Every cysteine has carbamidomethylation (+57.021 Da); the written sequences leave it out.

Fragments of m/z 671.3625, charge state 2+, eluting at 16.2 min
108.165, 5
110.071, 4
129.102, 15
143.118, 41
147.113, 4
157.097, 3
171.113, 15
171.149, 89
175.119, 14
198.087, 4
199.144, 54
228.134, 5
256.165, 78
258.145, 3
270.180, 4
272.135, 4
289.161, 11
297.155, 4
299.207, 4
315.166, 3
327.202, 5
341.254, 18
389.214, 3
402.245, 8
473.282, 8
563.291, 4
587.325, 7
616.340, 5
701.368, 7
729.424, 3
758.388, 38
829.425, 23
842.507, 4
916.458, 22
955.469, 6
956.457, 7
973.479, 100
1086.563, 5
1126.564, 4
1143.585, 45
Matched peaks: 175.119 = y1; 289.161 = y2; 402.245 = y3; 473.282 = y4; 587.325 = y5; 701.368 = y6; 758.388 = y7; 829.425 = y8; 916.458 = y9; 973.479 = y10; 1086.563 = y11; 1143.585 = y12; 199.144 = b2; 256.165 = b3; 272.135 = y2-NH3; 955.469 = y10-H2O; 956.457 = y10-NH3; 1126.564 = y12-NH3; 563.291 = y12-H2O++; 171.149 = a2; 129.102 = internal-VG-CO; 143.118 = internal-GI-CO; 157.097 = internal-VG; 171.113 = internal-GI; 228.134 = internal-LN; 258.145 = internal-IGS; 270.180 = internal-VGI; 315.166 = internal-GIGS; 327.202 = internal-VGIG
Top candidate: VVGIGSAGNNALNR
Reliability: 99%
Mods: none
Monoisotopic mass: 1340.7161 Da
Error: -4.2 ppm
Explained intensity: 92%
Backbone bonds with an ion: 12 of 13
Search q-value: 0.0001
Species: Coprothermobacter proteolyticus
Neutral mass: 1340.710 Da

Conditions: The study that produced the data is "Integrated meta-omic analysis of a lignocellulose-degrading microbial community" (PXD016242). Conditions of this sample: organism: SEM1b microbial consortium (Ruminiclostridium thermocellum, Coprothermobacter proteolyticus, Methanothermobacter thermautotrophicus and others); material: cells from culture; medium: spruce cellulose medium; time: 13 h. The protease used was trypsin. Precursors were fragmented using HCD; instrument: Q Exactive.